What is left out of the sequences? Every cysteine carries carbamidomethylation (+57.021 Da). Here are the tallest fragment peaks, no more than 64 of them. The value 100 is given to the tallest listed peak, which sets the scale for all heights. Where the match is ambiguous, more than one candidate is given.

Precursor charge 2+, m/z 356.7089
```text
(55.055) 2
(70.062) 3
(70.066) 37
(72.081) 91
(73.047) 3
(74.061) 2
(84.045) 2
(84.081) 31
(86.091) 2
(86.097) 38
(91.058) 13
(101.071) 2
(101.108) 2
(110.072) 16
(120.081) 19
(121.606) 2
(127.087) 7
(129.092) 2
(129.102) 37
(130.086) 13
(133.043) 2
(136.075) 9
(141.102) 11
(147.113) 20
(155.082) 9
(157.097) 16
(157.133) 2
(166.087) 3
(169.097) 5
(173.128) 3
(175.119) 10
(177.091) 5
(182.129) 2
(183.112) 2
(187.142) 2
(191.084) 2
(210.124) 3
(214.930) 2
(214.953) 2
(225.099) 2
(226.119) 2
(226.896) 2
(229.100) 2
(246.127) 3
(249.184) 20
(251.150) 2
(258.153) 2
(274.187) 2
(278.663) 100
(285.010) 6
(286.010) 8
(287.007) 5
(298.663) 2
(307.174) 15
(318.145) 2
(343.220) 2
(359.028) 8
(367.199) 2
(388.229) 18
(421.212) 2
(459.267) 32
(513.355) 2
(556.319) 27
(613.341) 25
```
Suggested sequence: VGPANVR, 0.99
Modified residues: none
Molecular formula: C30H53N11O9
Precursor mass error: +0.7 ppm
Intensity explained: 62%
Bonds covered: 6 of 6
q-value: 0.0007
Organism: Nasonia vitripennis
Residues the ladder does not order: none
Peak annotations: 70.066 imm(P); 72.081 imm(V); 127.087 int GP-CO; 129.102 a(2); 141.102 int PA-CO; 155.082 int GP; 157.097 b(2); 169.097 int PA; 175.119 y(1); 226.119 int GPA; 274.187 y(2); 278.663 y(5)++; 298.663 y(6)-NH3++; 307.174 y(6)++; 388.229 y(3); 459.267 y(4); 556.319 y(5); 613.341 y(6)

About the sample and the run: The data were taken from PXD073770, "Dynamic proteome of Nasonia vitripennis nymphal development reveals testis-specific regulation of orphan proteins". The sample originates from Nasonia vitripennis. Enzymatic digestion was performed using trypsin. Run on Q Exactive HF.